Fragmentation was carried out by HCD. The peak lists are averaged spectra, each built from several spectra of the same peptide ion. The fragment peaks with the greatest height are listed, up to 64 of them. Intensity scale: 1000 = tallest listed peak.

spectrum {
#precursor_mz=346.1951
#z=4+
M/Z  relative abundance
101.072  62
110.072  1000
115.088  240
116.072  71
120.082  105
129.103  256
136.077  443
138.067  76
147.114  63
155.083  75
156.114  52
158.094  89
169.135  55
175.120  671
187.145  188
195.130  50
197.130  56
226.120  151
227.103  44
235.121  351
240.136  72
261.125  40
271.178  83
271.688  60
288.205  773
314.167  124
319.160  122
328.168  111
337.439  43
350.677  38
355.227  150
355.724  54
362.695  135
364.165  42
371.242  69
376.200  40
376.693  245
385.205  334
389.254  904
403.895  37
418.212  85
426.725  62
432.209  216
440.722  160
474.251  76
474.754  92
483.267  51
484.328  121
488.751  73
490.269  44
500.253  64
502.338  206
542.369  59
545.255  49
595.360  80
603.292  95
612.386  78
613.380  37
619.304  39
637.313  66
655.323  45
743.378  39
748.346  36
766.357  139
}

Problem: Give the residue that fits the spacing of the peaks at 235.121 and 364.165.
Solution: Spacing 129.044 -> glutamate (E), residue mass 129.043.

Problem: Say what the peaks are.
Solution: y1 175.12 | y2 288.21 | y3 389.25 | y3++ 195.13 | y4 502.34 | b2 235.12 | b3 364.17 | b5 655.32 | b5++ 328.17 | b6++ 376.69 | b7++ 440.72 | y1-NH3 158.09 | y2-NH3 271.18 | y3-H2O 371.24 | y4-H2O 484.33 | y5-H2O 612.39 | y6-H2O++ 355.23 | b4-H2O 474.25 | b5-H2O 637.31 | b5-H2O++ 319.16 | b7-NH3++ 432.21 | b8-NH3++ 488.75 | internal-PQ 226.12 | internal-PE 227.10 | internal-YP 261.13 | internal-PEKYPQ 743.38 | imm. Q 101.07 | imm. H 110.07 | imm. Y 136.08 | y6-H2O++ isotope 355.72 | y5-H2O isotope 613.38

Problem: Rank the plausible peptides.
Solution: HPEKYPQLTIR - secure

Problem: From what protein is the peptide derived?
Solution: Autonomous glycyl radical cofactor (grcA, P68066), residues 89 to 99.

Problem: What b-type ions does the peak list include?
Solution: b2, b3, b5, b6 and b7.

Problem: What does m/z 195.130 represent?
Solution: Peak at m/z 195.130, assigned y3++: the last 3 residues (TIR), charge 2+.

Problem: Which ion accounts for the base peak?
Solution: The peak at m/z 110.072 belongs to imm. H, i.e. the immonium ion of histidine.